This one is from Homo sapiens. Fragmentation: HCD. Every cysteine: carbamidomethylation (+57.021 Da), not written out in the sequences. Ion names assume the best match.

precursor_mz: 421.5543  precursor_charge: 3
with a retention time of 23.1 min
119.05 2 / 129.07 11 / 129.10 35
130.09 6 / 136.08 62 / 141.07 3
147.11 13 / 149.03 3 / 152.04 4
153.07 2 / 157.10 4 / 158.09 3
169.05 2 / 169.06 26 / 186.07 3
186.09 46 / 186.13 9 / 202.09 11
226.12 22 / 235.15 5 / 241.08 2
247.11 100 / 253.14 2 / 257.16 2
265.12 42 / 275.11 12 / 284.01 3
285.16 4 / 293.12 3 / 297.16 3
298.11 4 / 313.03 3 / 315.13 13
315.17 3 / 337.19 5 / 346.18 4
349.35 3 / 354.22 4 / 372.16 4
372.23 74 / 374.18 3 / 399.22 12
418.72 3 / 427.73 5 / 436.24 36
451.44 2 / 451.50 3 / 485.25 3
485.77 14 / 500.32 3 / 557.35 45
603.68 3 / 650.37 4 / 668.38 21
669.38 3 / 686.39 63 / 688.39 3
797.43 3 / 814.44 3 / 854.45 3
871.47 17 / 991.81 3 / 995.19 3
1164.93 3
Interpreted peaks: 129.10 (y1-H2O) | 130.09 (y1-NH3) | 136.08 (Imm-Y) | 147.11 (y1) | 157.10 (VG internal) | 158.09 (GQ-CO internal) | 186.09 (GQ internal) | 186.13 (GK internal) | 226.12 (PQ internal) | 257.16 (y2-H2O) | 265.12 (a2) | 275.11 (b2-H2O) | 285.16 (VGQ internal) | 293.12 (b2) | 297.16 (EGK-H2O internal) | 315.13 (GQE internal) | 315.17 (EGK internal) | 354.22 (y3-H2O) | 372.16 (GQEG internal) | 372.23 (y3) | 374.18 (b3-H2O) | 399.22 (y7-NH3(2+)) | 427.73 (y8-NH3(2+)) | 436.24 (y8(2+)) | 485.77 (y9(2+)) | 500.32 (y4) | 557.35 (y5) | 668.38 (y6-H2O) | 669.38 (y6-NH3) | 686.39 (y6) | 797.43 (y7-NH3) | 814.44 (y7) | 854.45 (y8-NH3) | 871.47 (y8)
Assignment: EYVGQEGKPQK (firm, 99%)
Modifications: none
Monoisotopic mass: 1261.6303 Da
Precursor mass error: +8.5 ppm
Bonds covered: 8 of 10
Source protein: EKC/KEOPS complex subunit GON7 (GON7, Q9BXV9)
Protein's organism: Homo sapiens
Order not fixed by the main ion series: E1-Y2, P9-Q10